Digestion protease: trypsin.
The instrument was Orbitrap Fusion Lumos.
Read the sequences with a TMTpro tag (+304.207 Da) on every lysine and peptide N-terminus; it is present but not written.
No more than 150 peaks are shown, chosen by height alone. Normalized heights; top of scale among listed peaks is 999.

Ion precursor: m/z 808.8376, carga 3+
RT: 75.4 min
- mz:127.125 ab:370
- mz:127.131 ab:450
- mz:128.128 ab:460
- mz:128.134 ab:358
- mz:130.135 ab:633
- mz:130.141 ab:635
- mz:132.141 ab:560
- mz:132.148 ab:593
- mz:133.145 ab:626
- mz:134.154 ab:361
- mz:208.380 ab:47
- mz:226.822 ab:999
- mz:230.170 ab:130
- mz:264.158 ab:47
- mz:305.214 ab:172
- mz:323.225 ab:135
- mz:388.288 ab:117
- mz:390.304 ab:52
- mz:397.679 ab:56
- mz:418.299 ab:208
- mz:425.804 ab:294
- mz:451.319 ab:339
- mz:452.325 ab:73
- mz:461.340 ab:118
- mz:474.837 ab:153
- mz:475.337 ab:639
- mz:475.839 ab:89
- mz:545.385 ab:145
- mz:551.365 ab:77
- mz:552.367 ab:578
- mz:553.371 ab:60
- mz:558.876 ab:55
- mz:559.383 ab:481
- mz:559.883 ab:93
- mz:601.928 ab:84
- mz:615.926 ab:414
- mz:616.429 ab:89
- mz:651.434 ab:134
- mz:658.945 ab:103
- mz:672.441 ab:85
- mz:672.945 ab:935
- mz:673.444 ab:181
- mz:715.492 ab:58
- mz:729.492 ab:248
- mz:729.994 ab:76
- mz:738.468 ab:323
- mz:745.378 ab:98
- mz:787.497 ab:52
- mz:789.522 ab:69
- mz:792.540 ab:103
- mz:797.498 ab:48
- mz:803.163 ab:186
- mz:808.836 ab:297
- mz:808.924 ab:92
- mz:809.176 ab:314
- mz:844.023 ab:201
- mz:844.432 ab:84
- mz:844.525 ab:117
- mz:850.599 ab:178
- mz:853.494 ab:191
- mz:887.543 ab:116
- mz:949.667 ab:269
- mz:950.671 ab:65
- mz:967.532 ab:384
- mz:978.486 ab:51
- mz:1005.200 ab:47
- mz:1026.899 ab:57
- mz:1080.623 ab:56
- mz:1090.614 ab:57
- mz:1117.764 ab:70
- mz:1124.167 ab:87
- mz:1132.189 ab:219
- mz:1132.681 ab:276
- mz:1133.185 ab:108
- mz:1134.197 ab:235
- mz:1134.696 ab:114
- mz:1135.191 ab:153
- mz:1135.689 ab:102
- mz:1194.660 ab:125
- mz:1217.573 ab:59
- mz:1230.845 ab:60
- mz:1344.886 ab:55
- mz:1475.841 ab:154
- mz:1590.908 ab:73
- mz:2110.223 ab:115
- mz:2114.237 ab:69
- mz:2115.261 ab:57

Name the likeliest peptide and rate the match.
LKVPAININDSVTK
Certainty: 99%
Competing matches: none

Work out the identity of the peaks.
b7++: 672.945
b3++: 475.337
reporter ion: 130.141
reporter ion: 130.135
reporter ion: 133.145
reporter ion: 132.148
y2: 552.367
reporter ion: 132.141
b5++: 559.383
reporter ion: 128.128
reporter ion: 127.131
b6++: 615.926
y6: 967.532
reporter ion: 127.125
reporter ion: 134.154
reporter ion: 128.134
y1: 451.319
y4: 738.468
p+++ iso1: 809.176
p+++: 808.836
b2++: 425.804
b3: 949.667
b8++: 729.492
b1: 418.299
b10++: 844.023
y5: 853.494
p-NH3+++: 803.163
b7++ iso1: 673.444
b2: 850.599
intact tag: 305.214
y11: 1475.841
y3: 651.434
y8: 1194.660
b10++ iso1: 844.525
b11++: 887.543
b5++ iso1: 559.883
b3++ iso1: 475.839
b6++ iso1: 616.429
b8++ iso1: 729.994
y1 iso1: 452.325
b5: 1117.764
b3 iso1: 950.671
b6: 1230.845
y2 iso1: 553.371
y7: 1080.623
b7: 1344.886
a1: 390.304

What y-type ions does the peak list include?
y1, y2, y3, y4, y5, y6, y7, y8 and y11.

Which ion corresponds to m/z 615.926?
Ion b6++ is the peak at m/z 615.926: the first 6 residues (LKVPAI), charge 2+.

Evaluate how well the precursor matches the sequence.
Taking 808.8384 as the calculated m/z, the error equals -1.0 ppm.

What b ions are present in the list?
b1, b2, b3, b5, b6, b7, b8, b10 and b11.